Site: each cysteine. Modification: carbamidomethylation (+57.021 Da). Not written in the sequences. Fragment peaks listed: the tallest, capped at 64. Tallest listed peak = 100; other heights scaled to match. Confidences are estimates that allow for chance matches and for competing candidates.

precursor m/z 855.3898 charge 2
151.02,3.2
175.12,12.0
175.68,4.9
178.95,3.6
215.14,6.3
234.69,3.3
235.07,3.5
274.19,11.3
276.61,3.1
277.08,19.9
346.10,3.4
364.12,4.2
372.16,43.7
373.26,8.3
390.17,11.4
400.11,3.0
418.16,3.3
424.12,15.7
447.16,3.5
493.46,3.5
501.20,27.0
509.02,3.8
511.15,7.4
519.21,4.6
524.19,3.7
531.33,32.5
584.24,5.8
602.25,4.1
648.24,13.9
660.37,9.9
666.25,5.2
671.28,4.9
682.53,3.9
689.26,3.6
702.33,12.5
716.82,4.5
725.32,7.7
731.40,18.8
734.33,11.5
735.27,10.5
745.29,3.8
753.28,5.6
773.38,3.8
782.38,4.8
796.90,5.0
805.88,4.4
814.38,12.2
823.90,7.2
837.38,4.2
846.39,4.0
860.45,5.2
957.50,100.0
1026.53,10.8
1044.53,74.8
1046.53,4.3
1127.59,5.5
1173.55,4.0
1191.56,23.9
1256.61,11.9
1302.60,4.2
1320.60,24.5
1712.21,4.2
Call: EIM(ox)EM(ox)SPEAEGTVVR
Reliability: 99%
Molecular formula: C69H116N18O28S2
Theoretical neutral mass: 1708.7648 Da
Intensity explained: 83%
Bonds covered: 12 of 14
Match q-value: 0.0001
Protein: Antiviral helicase SKI2 (SKI2, P35207)
Location: 1226-1240
Protein's organism: Saccharomyces cerevisiae
Stretches of unproven order: E1-I2, G11-T12
Interpreted peaks:
- y1, 175.12
- a2, 215.14
- internal-M(ox)S, 235.07
- y2, 274.19
- internal-M(ox)E, 277.08
- internal-EM(ox)S-H2O, 346.10
- internal-EM(ox)S, 364.12
- b3-H2O, 372.16
- y3, 373.26
- b3, 390.17
- internal-M(ox)EM(ox), 424.12
- b4-H2O, 501.20
- internal-M(ox)EM(ox)S, 511.15
- b4, 519.21
- y5, 531.33
- b5-CH4SO, 602.25
- b5-H2O, 648.24
- y6, 660.37
- b5, 666.25
- y13-CH4SO²⁺, 702.33
- y13-H2O²⁺, 725.32
- y7, 731.40
- y13²⁺, 734.33
- b6-H2O, 735.27
- b6, 753.28
- prec-H2O²⁺, 846.39
- y8, 860.45
- y9, 957.50
- y10-H2O, 1026.53
- y10, 1044.53
- y11-H2O, 1173.55
- y11, 1191.56
- y12-CH4SO, 1256.61
- y12-H2O, 1302.60
- y12, 1320.60

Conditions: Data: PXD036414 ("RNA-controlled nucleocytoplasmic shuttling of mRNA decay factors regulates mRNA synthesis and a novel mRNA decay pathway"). The material is from Saccharomyces cerevisiae. Sample conditions: treatment: anti-FLAG pull-down (bait Xrn1-FLAG); extract: SDS-PAGE in-gel tryptic digest. Digest: trypsin. The peptide ions were fragmented by HCD; the mass spectrometer was Q Exactive.